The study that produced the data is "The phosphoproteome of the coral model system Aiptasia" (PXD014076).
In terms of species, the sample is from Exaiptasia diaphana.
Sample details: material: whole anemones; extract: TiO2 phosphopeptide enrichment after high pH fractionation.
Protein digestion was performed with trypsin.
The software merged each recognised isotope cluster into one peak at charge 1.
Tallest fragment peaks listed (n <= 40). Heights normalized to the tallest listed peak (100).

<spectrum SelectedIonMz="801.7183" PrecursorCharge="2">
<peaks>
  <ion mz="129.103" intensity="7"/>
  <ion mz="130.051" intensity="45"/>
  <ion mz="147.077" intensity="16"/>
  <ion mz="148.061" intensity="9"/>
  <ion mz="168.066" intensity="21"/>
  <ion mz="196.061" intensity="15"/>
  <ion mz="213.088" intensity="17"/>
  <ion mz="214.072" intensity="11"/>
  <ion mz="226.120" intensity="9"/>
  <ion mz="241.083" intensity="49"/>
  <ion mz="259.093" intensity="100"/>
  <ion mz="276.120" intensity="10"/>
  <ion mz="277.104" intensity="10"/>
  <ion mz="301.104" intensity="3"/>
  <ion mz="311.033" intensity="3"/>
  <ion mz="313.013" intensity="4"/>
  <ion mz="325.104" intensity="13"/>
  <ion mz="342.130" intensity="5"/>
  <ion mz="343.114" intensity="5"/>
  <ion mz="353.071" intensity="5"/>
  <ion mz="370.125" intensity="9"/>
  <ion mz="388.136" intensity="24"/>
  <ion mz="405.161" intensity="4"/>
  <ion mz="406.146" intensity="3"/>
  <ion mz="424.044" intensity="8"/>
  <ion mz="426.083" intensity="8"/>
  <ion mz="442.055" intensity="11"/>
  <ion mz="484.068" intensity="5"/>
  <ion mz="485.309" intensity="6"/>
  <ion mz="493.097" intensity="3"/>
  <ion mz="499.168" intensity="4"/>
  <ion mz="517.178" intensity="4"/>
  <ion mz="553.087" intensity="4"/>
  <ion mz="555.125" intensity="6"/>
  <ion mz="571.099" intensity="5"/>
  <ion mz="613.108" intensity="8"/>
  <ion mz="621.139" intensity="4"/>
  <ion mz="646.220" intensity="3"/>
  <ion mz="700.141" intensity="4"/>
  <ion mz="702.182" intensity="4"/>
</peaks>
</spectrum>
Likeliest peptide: unassigned